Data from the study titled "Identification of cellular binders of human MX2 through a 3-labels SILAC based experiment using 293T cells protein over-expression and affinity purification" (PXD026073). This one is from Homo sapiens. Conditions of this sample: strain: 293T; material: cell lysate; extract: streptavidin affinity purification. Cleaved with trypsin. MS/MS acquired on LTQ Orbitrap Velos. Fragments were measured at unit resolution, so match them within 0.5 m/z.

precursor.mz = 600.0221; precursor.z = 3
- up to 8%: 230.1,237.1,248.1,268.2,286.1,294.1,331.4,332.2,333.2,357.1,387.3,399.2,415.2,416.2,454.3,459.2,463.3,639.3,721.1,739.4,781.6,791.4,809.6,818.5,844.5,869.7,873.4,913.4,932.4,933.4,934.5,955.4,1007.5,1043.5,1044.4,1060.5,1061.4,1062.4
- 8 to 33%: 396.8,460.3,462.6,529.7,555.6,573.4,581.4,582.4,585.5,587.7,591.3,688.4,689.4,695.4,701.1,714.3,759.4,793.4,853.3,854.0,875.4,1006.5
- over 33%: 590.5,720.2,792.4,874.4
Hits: {"R[+6.0201]TPVIDADK[+4.0251]PVSSQLR[+6.0201]": 0.99}
Elemental formula: C64[13C]12H128[2H]4N24O25
Theoretical neutral mass: 1797.0449 Da
Precursor mass error: -0.2 ppm
Bonds covered: 9 of 15
Protein match: Cytoplasmic dynein 1 heavy chain 1 (DYNC1H1, Q14204)
Location: 121-136
Species: Homo sapiens
Order taken from the database: T2-V4, V11-Q14, L15-R16
Fragment ions: {"294.1": "y2", "396.8": "y7++", "460.3": "b4", "462.6": "y8++", "555.6": "y10++", "573.4": "b5", "688.4": "b6", "689.4": "b6 M+1", "695.4": "y6", "759.4": "b7", "792.4": "y7", "793.4": "y7 M+1", "818.5": "y15++", "874.4": "b8", "875.4": "b8 M+1", "1006.5": "b9", "1007.5": "b9 M+1"}